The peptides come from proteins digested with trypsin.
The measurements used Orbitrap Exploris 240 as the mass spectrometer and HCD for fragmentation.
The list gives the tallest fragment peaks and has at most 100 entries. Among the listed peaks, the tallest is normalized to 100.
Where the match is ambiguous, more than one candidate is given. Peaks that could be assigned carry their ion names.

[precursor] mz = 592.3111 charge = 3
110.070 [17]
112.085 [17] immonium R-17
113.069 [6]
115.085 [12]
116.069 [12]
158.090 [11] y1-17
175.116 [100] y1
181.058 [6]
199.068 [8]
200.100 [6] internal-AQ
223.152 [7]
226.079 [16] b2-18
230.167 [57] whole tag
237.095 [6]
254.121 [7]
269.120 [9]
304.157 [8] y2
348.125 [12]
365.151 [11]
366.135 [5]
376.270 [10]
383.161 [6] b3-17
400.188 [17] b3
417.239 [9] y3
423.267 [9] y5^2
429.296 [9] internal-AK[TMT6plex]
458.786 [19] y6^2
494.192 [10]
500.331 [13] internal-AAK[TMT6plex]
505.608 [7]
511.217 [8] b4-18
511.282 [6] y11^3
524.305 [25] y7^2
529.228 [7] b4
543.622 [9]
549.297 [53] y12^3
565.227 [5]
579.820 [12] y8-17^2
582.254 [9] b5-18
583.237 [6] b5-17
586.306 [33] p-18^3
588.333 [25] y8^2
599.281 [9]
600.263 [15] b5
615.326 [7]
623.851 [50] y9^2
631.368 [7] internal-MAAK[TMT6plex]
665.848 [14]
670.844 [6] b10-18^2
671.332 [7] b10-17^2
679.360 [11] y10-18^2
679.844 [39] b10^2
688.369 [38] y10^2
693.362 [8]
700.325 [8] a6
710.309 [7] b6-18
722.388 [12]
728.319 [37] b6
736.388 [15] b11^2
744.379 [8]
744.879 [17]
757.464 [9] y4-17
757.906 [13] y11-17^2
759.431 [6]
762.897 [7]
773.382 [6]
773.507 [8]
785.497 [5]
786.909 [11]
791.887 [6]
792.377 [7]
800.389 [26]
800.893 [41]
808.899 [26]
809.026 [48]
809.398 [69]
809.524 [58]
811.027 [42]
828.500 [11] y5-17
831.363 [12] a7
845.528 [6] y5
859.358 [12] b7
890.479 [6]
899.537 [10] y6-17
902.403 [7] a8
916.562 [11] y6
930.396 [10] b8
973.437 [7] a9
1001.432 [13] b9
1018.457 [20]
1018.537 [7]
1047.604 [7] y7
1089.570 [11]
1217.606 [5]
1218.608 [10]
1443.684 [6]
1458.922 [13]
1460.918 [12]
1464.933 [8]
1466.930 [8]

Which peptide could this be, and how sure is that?
1. ENREAQMAAK[TMT6plex]LER [99%]